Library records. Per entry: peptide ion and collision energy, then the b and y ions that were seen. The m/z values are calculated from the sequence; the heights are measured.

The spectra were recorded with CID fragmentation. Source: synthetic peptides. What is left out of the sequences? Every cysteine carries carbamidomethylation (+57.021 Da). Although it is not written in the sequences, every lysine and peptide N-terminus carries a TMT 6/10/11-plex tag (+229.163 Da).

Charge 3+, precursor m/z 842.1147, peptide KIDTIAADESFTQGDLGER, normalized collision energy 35
295.151 [263] "y5++"
438.215 [789] "y8++"
458.797 [526] "b4++"
474.267 [263] "y4"
555.265 [263] "y10++"
587.428 [8945] "b1"
589.294 [263] "y5"
619.786 [263] "y11++"
646.315 [263] "y6"
700.512 [263] "b2"
712.818 [526] "y13++"
748.337 [263] "y14++"
804.879 [263] "y15++"
815.539 [789] "b3"
825.461 [1053] "b11++"
875.985 [10000] "b12++"
940.014 [2632] "b13++"
969.458 [1316] "y18++"
1022.490 [4736] "y9"
1026.038 [6055] "b15++"
1029.671 [1842] "b5"
1082.581 [2896] "b16++"
1100.708 [1578] "b6"
1109.522 [5527] "y10"
1111.091 [3420] "b17++"
1171.745 [1053] "b7"
1175.613 [1053] "b18++"
1238.565 [4473] "y11"
1286.772 [1053] "b8"
1353.592 [2632] "y12"
1415.815 [526] "b9"
1424.629 [2106] "y13"
1495.666 [2106] "y14"
1502.847 [526] "b10"
1608.750 [263] "y15"
1709.798 [2896] "y16"

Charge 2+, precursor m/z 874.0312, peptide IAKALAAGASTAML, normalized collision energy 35
343.254 [405] "b1"
414.291 [270] "b2"
522.259 [135] "y5"
549.376 [1757] "b7++"
577.887 [2433] "b8++"
613.405 [3918] "b9++"
650.318 [135] "y7"
656.921 [4055] "b10++"
667.389 [135] "y12++"
702.908 [540] "y13++"
707.445 [3918] "b11++"
721.355 [1757] "y8"
742.964 [9863] "b12++"
771.549 [811] "b3"
792.392 [270] "y9"
808.484 [10000] "b13++"
842.586 [2837] "b4"
955.670 [1216] "b5"
1026.708 [1351] "b6"
1097.745 [1487] "b7"
1154.766 [540] "b8"
1225.803 [811] "b9"
1312.835 [405] "b10"
1404.808 [405] "y13"
1484.920 [135] "b12"

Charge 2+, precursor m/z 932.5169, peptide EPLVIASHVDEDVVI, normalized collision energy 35
359.213 [200] "b1"
506.751 [700] "y9++"
538.819 [500] "b8++"
569.350 [200] "b3"
588.353 [1000] "b9++"
645.866 [1000] "b10++"
648.346 [100] "y12++"
668.418 [500] "b4"
689.335 [200] "y6"
704.888 [100] "y13++"
710.388 [2100] "b11++"
753.414 [100] "y14++"
767.901 [7598] "b12++"
781.502 [800] "b5"
788.404 [500] "y7"
817.435 [10000] "b13++"
852.539 [2300] "b6"
866.970 [6802] "b14++"
939.571 [300] "b7"
1012.495 [300] "y9"
1076.630 [300] "b8"
1083.532 [200] "y10"
1175.699 [300] "b9"
1196.616 [100] "y11"
1290.725 [100] "b10"
1505.821 [200] "y14"

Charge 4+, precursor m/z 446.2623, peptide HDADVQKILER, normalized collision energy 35
175.119 [600] "y1"
184.118 [500] "b1++"
241.632 [3899] "b2++"
265.668 [200] "y4++"
277.150 [3799] "b3++"
304.162 [600] "y2"
334.664 [10000] "b4++"
339.220 [600] "y6+++"
367.229 [1500] "b1"
372.243 [700] "y7+++"
384.198 [2000] "b5++"
417.246 [2200] "y3"
418.240 [8901] "b7+++"
434.264 [500] "y9+++"
444.297 [200] "y5++"
455.935 [800] "b8+++"
472.607 [200] "y10+++"
482.256 [1100] "b2"
493.629 [200] "b9+++"
508.327 [9302] "y6++"
530.330 [2400] "y4"
536.643 [300] "b10+++"
553.293 [700] "b3"
557.861 [5498] "y7++"
615.374 [9600] "y8++"
626.856 [800] "b7++"
650.893 [1300] "y9++"
668.320 [2500] "b4"
683.398 [200] "b8++"
708.406 [300] "y10++"
767.389 [600] "b5"

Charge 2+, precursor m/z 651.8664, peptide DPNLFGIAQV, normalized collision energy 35
246.145 [1364] "y2"
317.182 [2877] "y3"
345.197 [454] "b1"
430.266 [606] "y4"
442.250 [303] "b2"
487.287 [1818] "y5"
556.293 [1364] "b3"
634.356 [9393] "y6"
669.377 [2424] "b4"
747.440 [303] "y7"
816.445 [3635] "b5"
861.483 [606] "y8"
873.467 [3787] "b6"
958.536 [454] "y9"
986.551 [10000] "b7"
1057.588 [4848] "b8"
1185.646 [152] "b9"

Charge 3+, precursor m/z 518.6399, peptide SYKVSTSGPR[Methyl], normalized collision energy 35
172.108 [1400] "y3++"
189.135 [2000] "y1"
286.187 [700] "y2"
309.664 [200] "y6++"
317.202 [1300] "b1"
343.209 [900] "y3"
359.198 [400] "y7++"
419.265 [6802] "b3++"
430.241 [1600] "y4"
468.800 [5698] "b4++"
480.266 [2200] "b2"
512.316 [8701] "b5++"
531.289 [1700] "y5"
537.827 [2300] "y8++"
562.839 [3501] "b6++"
606.355 [7300] "b7++"
618.321 [3899] "y6"
619.359 [7202] "y9++"
634.866 [10000] "b8++"
683.393 [3799] "b9++"
717.389 [2000] "y7"
837.523 [300] "b3"
936.592 [200] "b4"
1023.624 [100] "b5"
1237.710 [200] "y9"

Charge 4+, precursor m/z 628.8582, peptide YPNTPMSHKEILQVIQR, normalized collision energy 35
303.178 [476] "y2"
322.198 [476] "y5++"
378.740 [952] "y6++"
393.234 [2698] "b1"
416.262 [1746] "y3"
435.282 [317] "y7++"
452.624 [159] "y9+++"
490.286 [952] "b2"
498.310 [2222] "y10+++"
499.803 [1270] "y8++"
505.611 [5396] "b9+++"
515.330 [2380] "y4"
527.321 [3015] "y11+++"
548.625 [6191] "b10+++"
571.001 [1904] "y12+++"
579.284 [3333] "b8++"
586.320 [6348] "b11+++"
603.352 [9048] "y13+++"
604.329 [6982] "b3"
637.035 [476] "y14+++"
643.389 [3967] "y5"
666.701 [4126] "b13+++"
675.049 [476] "y15+++"
678.432 [4126] "y9++"
699.724 [2856] "b14+++"
705.377 [5713] "b4"
707.400 [2063] "y16+++"
737.418 [952] "b15+++"
746.962 [3967] "y10++"
756.473 [6509] "y6"
757.913 [3015] "b9++"
780.105 [635] "b16+++"
790.478 [7461] "y11++"
802.430 [159] "b5"
822.434 [476] "b10++"
855.998 [4443] "y12++"
869.557 [1904] "y7"
878.976 [317] "b11++"
904.524 [10000] "y13++"
933.470 [1111] "b6"
935.518 [635] "b12++"
955.048 [476] "y14++"
998.599 [2539] "y8"
999.548 [1428] "b13++"
1020.502 [952] "b7"

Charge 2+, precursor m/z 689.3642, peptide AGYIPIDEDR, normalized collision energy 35
290.146 [3401] "y2"
301.207 [1000] "b1"
358.229 [900] "b2"
419.188 [6802] "y3"
521.292 [5698] "b3"
534.215 [400] "y4"
634.376 [10000] "b4"
647.299 [300] "y5"
731.429 [300] "b5"
744.352 [4800] "y6"
844.513 [1500] "b6"
857.436 [1500] "y7"
959.540 [8501] "b7"
1020.500 [600] "y8"
1077.521 [2300] "y9"
1088.583 [3101] "b8"
1203.609 [4500] "b9"

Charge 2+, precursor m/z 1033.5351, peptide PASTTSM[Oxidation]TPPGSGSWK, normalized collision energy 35
376.276 [1400] "y1"
398.260 [800] "b2"
485.292 [800] "b3"
522.787 [200] "y8++"
562.355 [1000] "y2"
586.340 [800] "b4"
649.387 [600] "y3"
687.387 [1700] "b5"
690.345 [100] "y11++"
706.409 [1300] "y4"
774.419 [1700] "b6"
791.393 [300] "y13++"
793.441 [1000] "y5"
834.909 [200] "y14++"
850.462 [1801] "y6"
870.427 [300] "y15++"
921.455 [1801] "b7"
947.515 [2200] "y7"
1022.503 [2100] "b8"
1044.568 [10000] "y8"
1119.555 [100] "b9"
1145.615 [2800] "y9"
1216.608 [100] "b10"
1273.630 [200] "b11"
1292.651 [500] "y10"
1360.662 [500] "b12"
1379.683 [800] "y11"
1417.683 [600] "b13"
1480.730 [500] "y12"
1504.715 [200] "b14"
1581.778 [400] "y13"
1668.810 [400] "y14"
1690.794 [500] "b15"
1739.847 [100] "y15"

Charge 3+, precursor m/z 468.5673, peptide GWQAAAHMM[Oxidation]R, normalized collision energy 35
175.119 [1250] "y1"
287.192 [3752] "b1"
295.631 [7503] "y4++"
322.154 [1250] "y2"
331.149 [3752] "y5++"
366.668 [3752] "y6++"
402.186 [2500] "y7++"
453.195 [10000] "y3"
473.271 [2500] "b2"
476.254 [5000] "b7++"
541.774 [2500] "b8++"
590.254 [10000] "y4"
601.330 [10000] "b3"
615.292 [3752] "b9++"
661.291 [7503] "y5"
672.367 [10000] "b4"
732.328 [3752] "y6"
743.404 [6252] "b5"
803.365 [1250] "y7"
814.441 [7503] "b6"